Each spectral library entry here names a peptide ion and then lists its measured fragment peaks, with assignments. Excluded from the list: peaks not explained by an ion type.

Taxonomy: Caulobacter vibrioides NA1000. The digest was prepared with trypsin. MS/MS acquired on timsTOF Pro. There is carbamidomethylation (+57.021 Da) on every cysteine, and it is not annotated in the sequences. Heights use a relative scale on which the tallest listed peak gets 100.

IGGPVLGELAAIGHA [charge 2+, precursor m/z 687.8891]
(311.170,18.3) = GGPV internal,(379.207,6.7) = y4-H2O,(396.259,26.5) = a5,(397.216,14.2) = y4,(424.255,57.5) = b5
(468.257,13.2) = y5,(509.342,18.7) = a6,(537.340,52.4) = b6,(539.293,28.7) = y6,(602.837,32.0) = y13++
(652.375,16.5) = y7,(723.400,11.1) = b8,(781.420,18.2) = y8,(838.443,100.0) = y9,(907.524,10.5) = b10
(951.526,41.2) = y10,(978.552,11.2) = b11,(1050.593,6.4) = y11,(1147.650,58.4) = y12,(1374.778,38.2) = parent
Reliability: high, 99%

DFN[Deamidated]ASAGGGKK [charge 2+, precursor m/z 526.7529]
(235.107,40.3) = a2,(245.092,10.3) = b2-H2O,(263.102,10.4) = b2,(329.185,10.4) = y8-H2O++,(378.126,27.5) = b3
(446.269,13.1) = y5,(449.163,13.0) = b4,(517.303,28.0) = y6,(604.344,87.2) = y7,(675.375,48.3) = y8
(790.407,100.0) = y9
Reliability: high, 99%

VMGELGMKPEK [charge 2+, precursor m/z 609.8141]
(231.112,4.9) = b2,(276.151,3.7) = y2,(288.137,9.9) = b3,(300.156,8.3) = GEL internal,(318.109,20.5) = MGE internal
(373.208,64.1) = y3,(389.185,16.9) = a4,(417.181,20.9) = b4,(430.245,13.9) = LGMK internal,(431.192,14.8) = MGEL internal
(466.251,3.8) = y8++,(501.300,36.5) = y4,(502.266,9.1) = a5,(530.260,6.6) = b5,(632.339,11.2) = y5
(671.351,5.7) = y6-H2O,(689.362,69.0) = y6,(802.448,11.4) = y7,(931.487,3.9) = y8,(970.497,6.4) = y9-H2O
(988.510,100.0) = y9,(1119.554,19.1) = y10,(1218.624,74.9) = parent
Reliability: high, 99%